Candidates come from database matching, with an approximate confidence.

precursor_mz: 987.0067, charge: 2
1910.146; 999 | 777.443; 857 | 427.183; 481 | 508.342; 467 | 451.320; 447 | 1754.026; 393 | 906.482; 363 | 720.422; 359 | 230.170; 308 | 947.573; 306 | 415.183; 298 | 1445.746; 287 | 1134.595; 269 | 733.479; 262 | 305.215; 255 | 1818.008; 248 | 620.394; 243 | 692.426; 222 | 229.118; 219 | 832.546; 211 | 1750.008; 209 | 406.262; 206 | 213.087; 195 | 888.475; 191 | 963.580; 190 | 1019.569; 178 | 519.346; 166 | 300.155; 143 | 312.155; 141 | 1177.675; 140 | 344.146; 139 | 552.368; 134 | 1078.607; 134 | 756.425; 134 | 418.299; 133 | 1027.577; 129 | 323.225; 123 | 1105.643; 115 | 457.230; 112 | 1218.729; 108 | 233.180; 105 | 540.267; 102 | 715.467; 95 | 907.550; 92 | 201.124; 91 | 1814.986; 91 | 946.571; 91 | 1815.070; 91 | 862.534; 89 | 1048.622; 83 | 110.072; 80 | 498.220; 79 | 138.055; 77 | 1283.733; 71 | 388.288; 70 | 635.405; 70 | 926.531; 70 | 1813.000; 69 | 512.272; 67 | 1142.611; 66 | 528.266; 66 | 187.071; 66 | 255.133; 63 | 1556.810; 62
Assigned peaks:
451.320,y1 +K[+304.2071]
508.342,y2 +G
720.422,y4 +PD
777.443,y5 +G
906.482,y6 +E
1019.569,y7 +I
1134.595,y8 +D
1445.746,y11 +PDV
229.118,b2 +LD
457.230,b4 +ID
528.266,b5 +A
888.475,y6-18
201.124,a2
300.155,int IDA
312.155,int PDV
344.146,int DID
415.183,int DIDA
427.183,int PDVD
540.267,int PDVDI
305.215,tag ion
Proposed sequence: LDIDAPDVDIEGPDGK[+304.2071], probability 98%
Calculated mass: 1971.9962 Da | Error: +1.4 ppm | Matched intensity: 44% | Species: Python bivittatus

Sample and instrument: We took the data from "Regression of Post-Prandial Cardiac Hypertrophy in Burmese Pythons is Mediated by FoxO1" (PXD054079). Species of origin: Python bivittatus. Sample details: material: heart ventricle tissue; mixed: pooled feeding timepoints (TMT multiplex). Digestion protease: trypsin. Measurements were performed with Q Exactive HF-X as the instrument. Fragments with a clear isotope pattern were recalculated as singly charged ions.